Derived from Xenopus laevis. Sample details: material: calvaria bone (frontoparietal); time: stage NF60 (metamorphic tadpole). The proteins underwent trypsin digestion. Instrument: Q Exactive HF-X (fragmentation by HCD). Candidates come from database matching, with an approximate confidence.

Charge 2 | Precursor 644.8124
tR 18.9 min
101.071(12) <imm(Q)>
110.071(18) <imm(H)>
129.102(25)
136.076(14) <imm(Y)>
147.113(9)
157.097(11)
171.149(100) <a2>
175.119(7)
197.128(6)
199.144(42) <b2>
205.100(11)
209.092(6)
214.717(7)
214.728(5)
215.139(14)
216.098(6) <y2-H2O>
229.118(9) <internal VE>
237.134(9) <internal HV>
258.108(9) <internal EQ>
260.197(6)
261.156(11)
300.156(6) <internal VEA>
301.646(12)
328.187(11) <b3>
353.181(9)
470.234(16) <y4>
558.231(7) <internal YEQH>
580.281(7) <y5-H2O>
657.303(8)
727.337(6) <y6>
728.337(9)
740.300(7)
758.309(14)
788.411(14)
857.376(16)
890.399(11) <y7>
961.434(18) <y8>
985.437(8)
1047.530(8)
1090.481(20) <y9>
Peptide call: VVEAYEQHVQS (high)
Elemental formula: C56H85N15O20; Bonds covered: 5 of 10; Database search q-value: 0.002; Measured neutral mass: 1287.610 Da